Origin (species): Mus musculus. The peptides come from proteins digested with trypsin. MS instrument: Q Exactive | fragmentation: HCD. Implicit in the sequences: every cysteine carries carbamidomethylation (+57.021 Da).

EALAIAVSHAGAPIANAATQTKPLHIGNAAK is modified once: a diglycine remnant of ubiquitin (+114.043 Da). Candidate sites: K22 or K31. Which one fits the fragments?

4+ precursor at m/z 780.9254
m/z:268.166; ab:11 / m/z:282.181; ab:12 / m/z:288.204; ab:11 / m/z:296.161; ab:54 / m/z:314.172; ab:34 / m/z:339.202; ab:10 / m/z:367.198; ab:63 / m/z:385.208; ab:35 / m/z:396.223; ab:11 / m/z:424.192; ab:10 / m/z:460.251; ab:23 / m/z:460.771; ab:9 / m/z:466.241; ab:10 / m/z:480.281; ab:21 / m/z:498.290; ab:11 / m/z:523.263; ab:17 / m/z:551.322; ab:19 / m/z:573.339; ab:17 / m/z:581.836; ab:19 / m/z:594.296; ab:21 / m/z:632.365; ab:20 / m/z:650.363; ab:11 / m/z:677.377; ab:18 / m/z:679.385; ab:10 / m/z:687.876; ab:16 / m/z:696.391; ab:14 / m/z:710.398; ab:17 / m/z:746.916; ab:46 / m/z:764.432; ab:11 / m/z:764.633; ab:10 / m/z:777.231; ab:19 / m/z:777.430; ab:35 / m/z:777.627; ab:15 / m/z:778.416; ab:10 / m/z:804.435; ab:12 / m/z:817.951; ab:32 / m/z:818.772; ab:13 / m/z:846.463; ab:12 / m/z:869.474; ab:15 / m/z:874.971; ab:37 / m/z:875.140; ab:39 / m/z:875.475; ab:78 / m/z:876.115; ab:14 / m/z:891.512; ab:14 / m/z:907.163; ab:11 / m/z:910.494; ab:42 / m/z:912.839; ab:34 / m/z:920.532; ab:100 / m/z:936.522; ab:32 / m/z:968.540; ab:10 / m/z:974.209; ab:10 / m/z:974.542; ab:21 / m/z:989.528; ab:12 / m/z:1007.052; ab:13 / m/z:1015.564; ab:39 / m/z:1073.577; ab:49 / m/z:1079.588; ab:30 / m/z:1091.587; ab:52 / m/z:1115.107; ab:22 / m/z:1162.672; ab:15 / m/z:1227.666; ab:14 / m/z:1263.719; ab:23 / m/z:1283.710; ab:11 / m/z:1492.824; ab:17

The modification is on K22: EALAIAVSHAGAPIANAATQTK[+114.0429]PLHIGNAAK. What is seen for y5 at 460.251, y6 at 573.339 and y9 at 920.532 fits K22 and does not fit K31.

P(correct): 0.99
Peak labels: 920.532 [y9], 875.475 [y26^3+ iso1], 367.198 [b4-H2O], 296.161 [b3-H2O], 1091.587 [b12], 1073.577 [b12-H2O], 746.916 [y13^2+], 910.494 [y17^2+], 875.140 [y26^3+], 1015.564 [y19^2+], 874.971 [y16^2+], 385.208 [b4], 314.172 [b3], 912.839 [y27^3+], 936.522 [y28^3+], 817.951 [y15^2+], 1079.588 [y21^2+], 460.251 [y5], 1263.719 [y11], 1115.107 [y22^2+], 480.281 [b5-H2O], 974.542 [y29^3+ iso1], 632.365 [y11^2+], 581.836 [y10^2+], 551.322 [b6-H2O], 677.377 [y19^3+], 573.339 [y6], 710.398 [y7], 1492.824 [y13], 687.876 [y12-NH3^2+], 1162.672 [y10], 696.391 [y12^2+], 1007.052 [y19-NH3^2+], 282.181 [int(API)], 804.435 [b24^3+], 498.290 [b5], 1283.710 [b14-H2O], 396.223 [int(PIAN)], 974.209 [y29^3+], 339.202 [int(GAPI)], 460.771 [y9^2+]